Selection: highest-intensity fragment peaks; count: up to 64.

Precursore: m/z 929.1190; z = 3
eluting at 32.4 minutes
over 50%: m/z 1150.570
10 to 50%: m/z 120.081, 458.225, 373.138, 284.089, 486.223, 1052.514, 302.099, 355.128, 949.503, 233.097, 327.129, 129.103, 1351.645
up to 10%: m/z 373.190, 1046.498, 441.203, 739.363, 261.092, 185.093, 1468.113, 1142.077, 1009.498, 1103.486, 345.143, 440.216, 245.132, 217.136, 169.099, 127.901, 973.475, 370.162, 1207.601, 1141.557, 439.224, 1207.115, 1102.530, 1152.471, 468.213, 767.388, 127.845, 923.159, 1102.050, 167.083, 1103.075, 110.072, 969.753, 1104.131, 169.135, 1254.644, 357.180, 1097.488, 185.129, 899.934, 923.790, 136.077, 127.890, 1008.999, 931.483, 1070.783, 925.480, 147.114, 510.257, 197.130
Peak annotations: 120.08 F immonium | 129.10 y(1)-H2O | 136.08 Y immonium | 147.11 y(1) | 169.14 PV-CO internal | 185.13 AL internal | 197.13 PV internal | 217.14 FP-CO internal | 245.13 FP internal | 284.09 b(3)-H2O | 302.10 b(3) | 345.14 a(4) | 355.13 b(4)-H2O | 357.18 GDAL internal | 373.14 b(4) | 439.22 y(3) | 458.23 a(5) | 468.21 b(5)-H2O | 486.22 b(5) | 510.26 y(4) | 739.36 y(7) | 899.93 y(17)++ | 931.48 y(9)-H2O | 949.50 y(9) | 973.48 y(18)++ | 1009.00 y(19)++ | 1009.50 y(19)++ M+1 | 1052.51 b(21)++ | 1102.05 y(21)++ | 1141.56 y(22)-H2O++ | 1150.57 y(22)++ | 1207.12 y(23)++ | 1254.64 y(12) | 1351.65 y(13)-H2O
Match: EGDALPVSAFSGREDGTFPLGTAAYEK
ID confidence: 99%
Could also be: none found
Mods: none
Chemical formula: C123H185N31O43
Calculated mass: 2784.3243 Da
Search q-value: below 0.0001
From protein: Pyruvate:ferredoxin oxidoreductase (DEACI_1060, A0A8S0XVN2)
Location: 650-676
Species: Acididesulfobacillus acetoxydans
Measured neutral mass: 2784.335 Da
Residues the ladder does not order: E1-D3, V7-S8, S11-D15, G16-F18, P19-L20, T22-A23, Y25-E26

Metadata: organism=Acididesulfobacillus acetoxydans. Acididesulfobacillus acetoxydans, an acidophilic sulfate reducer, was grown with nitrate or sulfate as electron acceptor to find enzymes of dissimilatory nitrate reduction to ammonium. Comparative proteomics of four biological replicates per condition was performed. Experimental condition: strain: DSM 29876; material: cells; medium: anoxic basal medium with glycerol and yeast extract; time: mid-exponential phase; treatment: sulfate as electron acceptor (20 mM sulfate). Protease: trypsin. Peptides were fragmented with HCD and the spectra were recorded on Orbitrap Exploris 480.